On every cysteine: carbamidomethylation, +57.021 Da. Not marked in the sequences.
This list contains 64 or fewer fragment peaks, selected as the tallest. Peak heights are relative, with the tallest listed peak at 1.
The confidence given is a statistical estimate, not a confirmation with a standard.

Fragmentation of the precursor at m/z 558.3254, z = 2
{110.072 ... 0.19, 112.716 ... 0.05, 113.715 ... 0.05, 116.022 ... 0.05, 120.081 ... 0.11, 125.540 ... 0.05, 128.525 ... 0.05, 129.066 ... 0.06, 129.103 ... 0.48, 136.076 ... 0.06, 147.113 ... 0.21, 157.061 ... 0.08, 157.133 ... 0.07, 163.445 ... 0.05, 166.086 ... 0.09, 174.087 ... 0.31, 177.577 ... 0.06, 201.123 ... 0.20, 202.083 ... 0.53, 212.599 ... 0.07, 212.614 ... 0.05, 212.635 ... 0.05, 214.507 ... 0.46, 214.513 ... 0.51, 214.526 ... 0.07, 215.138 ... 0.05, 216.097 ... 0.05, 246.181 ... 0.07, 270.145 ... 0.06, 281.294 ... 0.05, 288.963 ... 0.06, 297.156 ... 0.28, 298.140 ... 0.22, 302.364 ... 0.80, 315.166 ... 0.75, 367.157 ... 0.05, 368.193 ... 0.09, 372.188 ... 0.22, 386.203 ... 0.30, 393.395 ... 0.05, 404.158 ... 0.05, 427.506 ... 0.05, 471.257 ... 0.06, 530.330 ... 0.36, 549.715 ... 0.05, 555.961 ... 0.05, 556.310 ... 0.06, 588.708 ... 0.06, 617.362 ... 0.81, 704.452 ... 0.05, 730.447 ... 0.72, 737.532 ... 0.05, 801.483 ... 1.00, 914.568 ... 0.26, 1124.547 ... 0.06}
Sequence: NSLAISGGAVVK
Assignment confidence: 99%
Competing matches: none found
PTMs: none
Formula: C48H86N14O16
Theoretical neutral mass: 1114.6346 Da
Mass error: +1.5 ppm
Bonds covered: 7 of 11
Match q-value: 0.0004
Organism: Legionella pneumophila
Matched peaks: 129.07 is internal GA, 129.10 is y1-H2O, 147.11 is y1, 174.09 is a2, 201.12 is internal SL, 202.08 is b2, 246.18 is y2, 297.16 is b3-H2O, 298.14 is b3-NH3, 315.17 is b3, 368.19 is b4-H2O, 386.20 is b4, 530.33 is y6, 617.36 is y7, 730.45 is y8, 801.48 is y9, 914.57 is y10

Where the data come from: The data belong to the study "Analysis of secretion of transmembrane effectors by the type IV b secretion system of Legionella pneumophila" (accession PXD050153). Taxonomy: Legionella pneumophila. Proteins were proteolysed with trypsin. Precursors were fragmented using HCD; instrument: Q Exactive.